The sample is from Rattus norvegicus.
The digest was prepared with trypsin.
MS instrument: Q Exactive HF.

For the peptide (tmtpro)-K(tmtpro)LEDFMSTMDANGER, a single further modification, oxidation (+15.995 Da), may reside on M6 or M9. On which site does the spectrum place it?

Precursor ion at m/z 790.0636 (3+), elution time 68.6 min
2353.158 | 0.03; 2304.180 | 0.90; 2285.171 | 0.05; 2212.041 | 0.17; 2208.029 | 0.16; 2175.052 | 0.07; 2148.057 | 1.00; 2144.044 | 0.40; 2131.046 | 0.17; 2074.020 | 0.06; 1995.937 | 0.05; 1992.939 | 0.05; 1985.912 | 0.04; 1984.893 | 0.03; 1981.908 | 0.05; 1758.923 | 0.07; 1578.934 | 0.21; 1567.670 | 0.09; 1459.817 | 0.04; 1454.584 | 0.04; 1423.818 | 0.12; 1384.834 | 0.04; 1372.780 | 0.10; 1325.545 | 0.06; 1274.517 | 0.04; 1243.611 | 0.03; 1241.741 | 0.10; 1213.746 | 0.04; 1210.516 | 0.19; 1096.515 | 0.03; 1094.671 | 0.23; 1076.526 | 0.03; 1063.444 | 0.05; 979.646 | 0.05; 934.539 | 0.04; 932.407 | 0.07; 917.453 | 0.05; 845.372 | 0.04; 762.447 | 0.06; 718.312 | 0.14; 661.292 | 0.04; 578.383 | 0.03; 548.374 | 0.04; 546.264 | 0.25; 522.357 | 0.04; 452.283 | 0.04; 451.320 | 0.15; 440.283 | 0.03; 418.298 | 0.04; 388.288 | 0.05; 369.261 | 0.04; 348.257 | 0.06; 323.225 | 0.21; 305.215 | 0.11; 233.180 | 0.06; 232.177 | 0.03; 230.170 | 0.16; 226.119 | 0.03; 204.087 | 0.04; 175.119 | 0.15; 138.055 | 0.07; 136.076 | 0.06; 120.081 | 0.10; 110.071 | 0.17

The fragment evidence, b6 at 1372.780 and b7 at 1459.817, agrees with M9 but not with M6. The modification is assigned to M9: (tmtpro)-K(tmtpro)LEDFMSTM(ox)DANGER.

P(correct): 98%
Peak assignments: 120.08 immonium F, 175.12 y1, 305.22 whole tag, 369.26 b1²⁺, 546.26 y5, 661.29 y6, 845.37 y8-CH4SO, 932.41 y9-CH4SO, 979.65 b3, 1063.44 y10-CH4SO, 1094.67 b4, 1210.52 y11-CH4SO, 1213.75 a5, 1241.74 b5, 1274.52 y11, 1325.55 y12-CH4SO, 1372.78 b6, 1454.58 y13-CH4SO, 1459.82 b7, 1567.67 y14-CH4SO, 1758.92 b10-CH4SO